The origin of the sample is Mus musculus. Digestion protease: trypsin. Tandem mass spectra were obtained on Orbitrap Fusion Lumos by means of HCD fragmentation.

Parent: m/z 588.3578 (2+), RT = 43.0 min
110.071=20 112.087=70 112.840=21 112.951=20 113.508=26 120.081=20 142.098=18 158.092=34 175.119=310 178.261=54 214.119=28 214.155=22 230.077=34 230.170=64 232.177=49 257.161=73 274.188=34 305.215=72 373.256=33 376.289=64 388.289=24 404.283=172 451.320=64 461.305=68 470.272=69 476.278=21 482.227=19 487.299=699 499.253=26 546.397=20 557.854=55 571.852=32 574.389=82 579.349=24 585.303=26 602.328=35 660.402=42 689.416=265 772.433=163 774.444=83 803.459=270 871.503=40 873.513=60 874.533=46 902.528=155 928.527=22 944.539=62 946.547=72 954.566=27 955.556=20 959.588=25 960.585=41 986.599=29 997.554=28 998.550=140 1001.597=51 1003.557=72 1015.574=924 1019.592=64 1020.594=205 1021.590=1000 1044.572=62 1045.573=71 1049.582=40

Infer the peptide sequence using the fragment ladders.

From precursor m/z 588.3578 and charge 2+, the neutral mass comes to 1174.701 Da.

Reading the y ions from the C-terminus, with water plus a proton (19.018) as the start:
y1 175.119: +156.101 = R
y2 274.188: +99.069 = V
y3 373.256: +99.068 = V
y4 487.299: +114.043 = N
y5 602.328: +115.029 = D
y7 772.433: +170.105 = a gap (could be A + V, or G + L/I, in either order)
From: last y ion; to: whole peptide (MH+); difference: 403.28 = V with the terminal +304.21

Stepping through the b ions from the N-terminus, beginning from a proton (1.007):
b1 404.283: +403.276 = V with the terminal +304.21
b2 461.305: +57.022 = G
b3 574.389: +113.084 = L/I
b4 689.416: +115.027 = D
b5 803.459: +114.043 = N
b6 902.528: +99.069 = V
b7 1001.597: +99.069 = V
Subtracting water and the last b ion from MH+: 156.10 = R

The match is (+304.21)-VGIDNVVR (calculated mass 1174.699 Da). The ladders do not distinguish L from I.

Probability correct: 99%
Interpreted peaks:
m/z 487.299: y4
m/z 175.119: y1
m/z 803.459: b5
m/z 689.416: b4
m/z 404.283: b1
m/z 772.433: y7
m/z 902.528: b6
m/z 574.389: b3
m/z 257.161: y2-NH3
m/z 305.215: intact tag
m/z 112.087: imm(R-NH3)
m/z 470.272: y4-NH3
m/z 461.305: b2
m/z 376.289: a1
m/z 1001.597: b7
m/z 874.533: a6
m/z 602.328: y5
m/z 230.077: internal-DN
m/z 274.188: y2
m/z 158.092: y1-NH3
m/z 373.256: y3
m/z 214.119: internal-NV
m/z 585.303: y5-NH3
m/z 579.349: p-H2O++
m/z 546.397: a3